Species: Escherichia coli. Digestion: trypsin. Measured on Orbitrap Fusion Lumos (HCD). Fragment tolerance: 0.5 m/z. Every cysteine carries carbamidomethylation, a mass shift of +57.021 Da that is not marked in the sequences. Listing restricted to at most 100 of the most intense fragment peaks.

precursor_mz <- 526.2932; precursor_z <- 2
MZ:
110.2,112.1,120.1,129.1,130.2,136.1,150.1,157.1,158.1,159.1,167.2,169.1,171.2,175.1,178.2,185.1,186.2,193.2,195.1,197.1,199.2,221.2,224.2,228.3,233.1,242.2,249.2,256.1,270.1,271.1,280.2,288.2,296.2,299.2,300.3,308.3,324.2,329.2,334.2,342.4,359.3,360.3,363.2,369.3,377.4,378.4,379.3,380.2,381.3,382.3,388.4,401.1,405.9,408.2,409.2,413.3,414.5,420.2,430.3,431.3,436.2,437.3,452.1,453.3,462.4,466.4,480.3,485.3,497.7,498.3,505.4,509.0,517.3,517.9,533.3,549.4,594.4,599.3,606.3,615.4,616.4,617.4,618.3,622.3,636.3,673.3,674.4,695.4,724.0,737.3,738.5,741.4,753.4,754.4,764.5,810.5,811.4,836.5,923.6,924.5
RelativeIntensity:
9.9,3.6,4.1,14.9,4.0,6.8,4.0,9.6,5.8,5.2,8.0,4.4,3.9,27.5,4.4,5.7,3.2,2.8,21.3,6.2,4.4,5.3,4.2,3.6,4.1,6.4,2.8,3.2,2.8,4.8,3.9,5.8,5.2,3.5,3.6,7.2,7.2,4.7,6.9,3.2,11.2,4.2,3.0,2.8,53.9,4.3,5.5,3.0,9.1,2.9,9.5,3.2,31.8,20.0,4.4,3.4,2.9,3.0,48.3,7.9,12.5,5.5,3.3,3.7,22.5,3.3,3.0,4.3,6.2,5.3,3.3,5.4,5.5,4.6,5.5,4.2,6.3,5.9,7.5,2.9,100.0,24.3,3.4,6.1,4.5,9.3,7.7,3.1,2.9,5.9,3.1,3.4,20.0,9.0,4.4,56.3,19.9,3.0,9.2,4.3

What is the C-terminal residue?
Arginine (R).

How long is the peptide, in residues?
The peptide has 10 residues.

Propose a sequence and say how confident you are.
GALGHWAAIR, 0.99

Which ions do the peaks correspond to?
  110.2 immonium H
  129.1 b2
  157.1 y1-H2O
  175.1 y1
  224.2 b3-H2O
  242.2 b3
  288.2 y2
  299.2 b4
  359.3 y3
  377.4 y6^2+
  405.9 y7^2+
  408.2 a5
  413.3 y4-NH3
  430.3 y4
  431.3 y4 13C
  436.2 b5
  462.4 y8^2+
  616.4 y5
  617.4 y5 13C
  622.3 b6
  753.4 y6
  754.4 y6 13C
  810.5 y7
  811.4 y7 13C
  923.6 y8
  924.5 y8 13C

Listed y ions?
y1, y2, y3, y4, y5, y6, y7 and y8.

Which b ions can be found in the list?
b2, b3, b4, b5 and b6.

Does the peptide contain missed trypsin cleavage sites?
None.